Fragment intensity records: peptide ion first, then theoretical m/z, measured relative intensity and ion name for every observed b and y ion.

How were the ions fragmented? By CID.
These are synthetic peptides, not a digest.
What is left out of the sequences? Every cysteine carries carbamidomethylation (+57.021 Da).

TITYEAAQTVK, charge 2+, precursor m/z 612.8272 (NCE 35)
215.139 165 [b(2)]
246.181 22 [y(2)]
316.187 66 [b(3)]
347.229 132 [y(3)]
475.287 143 [y(4)]
479.250 22 [b(4)]
505.761 296 [y(9)(2+)]
546.325 165 [y(5)]
562.303 22 [y(10)(2+)]
679.330 66 [b(6)]
746.404 209 [y(7)]
750.367 55 [b(7)]
878.425 99 [b(8)]
909.468 220 [y(8)]
979.473 44 [b(9)]
1010.515 999 [y(9)]
1078.542 88 [b(10)]

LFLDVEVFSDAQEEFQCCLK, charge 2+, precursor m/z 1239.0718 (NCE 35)
374.244 10 [b(3)]
420.228 80 [y(3)]
489.271 100 [b(4)]
580.258 250 [y(4)]
588.339 120 [b(5)]
656.787 20 [y(10)(2+)]
708.317 210 [y(5)]
714.300 20 [y(11)(2+)]
717.382 130 [b(6)]
757.816 30 [y(12)(2+)]
816.450 390 [b(7)]
831.350 70 [y(13)(2+)]
855.385 450 [y(6)]
880.885 70 [y(14)(2+)]
945.406 90 [y(15)(2+)]
963.519 310 [b(8)]
984.428 509 [y(7)]
994.940 100 [y(16)(2+)]
1050.551 210 [b(9)]
1052.453 70 [y(17)(2+)]
1108.996 190 [y(18)(2+)]
1113.470 539 [y(8)]
1165.578 390 [b(10)]
1182.530 150 [y(19)(2+)]
1312.566 460 [y(10)]
1364.673 200 [b(12)]
1427.593 529 [y(11)]
1493.716 250 [b(13)]
1514.625 999 [y(12)]
1622.758 210 [b(14)]
1661.693 879 [y(13)]
1760.762 270 [y(14)]
1769.827 100 [b(15)]
1889.804 200 [y(15)]
1897.885 120 [b(16)]
1988.873 70 [y(16)]

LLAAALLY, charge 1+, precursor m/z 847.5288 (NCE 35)
298.213 10 [b(3)]
369.250 30 [b(4)]
440.287 180 [b(5)]
479.286 20 [y(4)]
550.324 40 [y(5)]
553.371 749 [b(6)]
621.361 140 [y(6)]
666.455 999 [b(7)]

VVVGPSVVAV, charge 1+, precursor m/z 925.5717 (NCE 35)
298.213 20 [b(3)]
355.234 20 [b(4)]
452.287 10 [b(5)]
474.292 10 [y(5)]
539.319 100 [b(6)]
571.345 60 [y(6)]
628.366 430 [y(7)]
638.387 559 [b(7)]
727.435 460 [y(8)]
737.456 999 [b(8)]
808.493 809 [b(9)]
826.503 50 [y(9)]

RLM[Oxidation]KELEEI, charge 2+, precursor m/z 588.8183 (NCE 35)
261.145 60 [y(2)]
270.192 90 [b(2)]
337.686 60 [b(5)(2+)]
380.708 20 [y(6)(2+)]
390.187 20 [y(3)]
394.228 120 [b(6)(2+)]
417.228 430 [b(3)]
458.750 210 [b(7)(2+)]
503.271 40 [y(4)]
510.768 20 [y(8)(2+)]
523.271 999 [b(8)(2+)]
545.323 150 [b(4)]
632.314 20 [y(5)]
674.365 240 [b(5)]
760.409 40 [y(6)]
787.449 350 [b(6)]
916.492 509 [b(7)]
1045.535 40 [b(8)]